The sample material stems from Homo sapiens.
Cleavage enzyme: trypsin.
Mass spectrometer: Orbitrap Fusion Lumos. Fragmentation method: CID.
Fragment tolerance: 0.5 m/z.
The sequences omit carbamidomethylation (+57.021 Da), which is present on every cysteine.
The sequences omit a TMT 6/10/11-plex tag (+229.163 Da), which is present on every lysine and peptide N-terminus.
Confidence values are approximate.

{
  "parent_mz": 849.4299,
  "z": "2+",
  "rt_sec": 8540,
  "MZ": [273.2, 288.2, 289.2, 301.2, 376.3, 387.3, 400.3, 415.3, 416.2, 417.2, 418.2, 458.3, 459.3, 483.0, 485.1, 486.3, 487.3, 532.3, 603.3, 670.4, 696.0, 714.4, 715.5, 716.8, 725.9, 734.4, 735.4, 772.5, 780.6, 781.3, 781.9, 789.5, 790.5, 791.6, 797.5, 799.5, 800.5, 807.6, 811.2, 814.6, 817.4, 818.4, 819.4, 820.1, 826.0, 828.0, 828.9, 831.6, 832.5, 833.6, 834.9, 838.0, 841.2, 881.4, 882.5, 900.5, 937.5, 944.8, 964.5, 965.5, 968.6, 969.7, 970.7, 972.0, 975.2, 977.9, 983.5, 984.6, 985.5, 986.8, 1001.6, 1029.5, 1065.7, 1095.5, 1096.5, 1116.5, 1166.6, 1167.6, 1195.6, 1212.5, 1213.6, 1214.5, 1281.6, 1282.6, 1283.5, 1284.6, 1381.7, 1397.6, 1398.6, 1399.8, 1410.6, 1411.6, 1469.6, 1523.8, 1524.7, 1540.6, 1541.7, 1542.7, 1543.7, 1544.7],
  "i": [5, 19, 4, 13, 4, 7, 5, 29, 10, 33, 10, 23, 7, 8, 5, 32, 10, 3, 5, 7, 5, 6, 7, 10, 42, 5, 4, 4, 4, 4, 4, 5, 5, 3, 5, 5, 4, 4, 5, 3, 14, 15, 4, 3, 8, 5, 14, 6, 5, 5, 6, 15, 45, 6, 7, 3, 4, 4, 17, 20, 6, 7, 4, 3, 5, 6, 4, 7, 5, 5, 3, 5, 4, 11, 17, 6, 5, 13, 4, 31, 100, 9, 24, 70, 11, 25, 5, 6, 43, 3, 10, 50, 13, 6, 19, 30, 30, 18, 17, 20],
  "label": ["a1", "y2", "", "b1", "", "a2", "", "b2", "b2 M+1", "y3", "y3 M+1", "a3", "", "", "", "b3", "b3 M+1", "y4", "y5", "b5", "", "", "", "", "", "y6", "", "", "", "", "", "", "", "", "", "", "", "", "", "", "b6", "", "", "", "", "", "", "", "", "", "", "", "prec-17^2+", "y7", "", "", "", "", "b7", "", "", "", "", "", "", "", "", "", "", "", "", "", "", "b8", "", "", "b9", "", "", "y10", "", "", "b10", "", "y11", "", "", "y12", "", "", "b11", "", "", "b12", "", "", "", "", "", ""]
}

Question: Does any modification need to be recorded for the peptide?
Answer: No.

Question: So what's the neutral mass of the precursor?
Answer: The neutral mass is 1696.845 Da, from (m/z − 1.00728) × 2.

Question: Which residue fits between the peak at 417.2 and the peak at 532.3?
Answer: The residue matching the gap of 115.1 is aspartate (D), residue mass 115.0.

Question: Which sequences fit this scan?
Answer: ANAPSFFMADELR (0.99)

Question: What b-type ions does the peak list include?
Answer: b1, b2, b3, b5, b6, b7, b8, b9, b10, b11 and b12.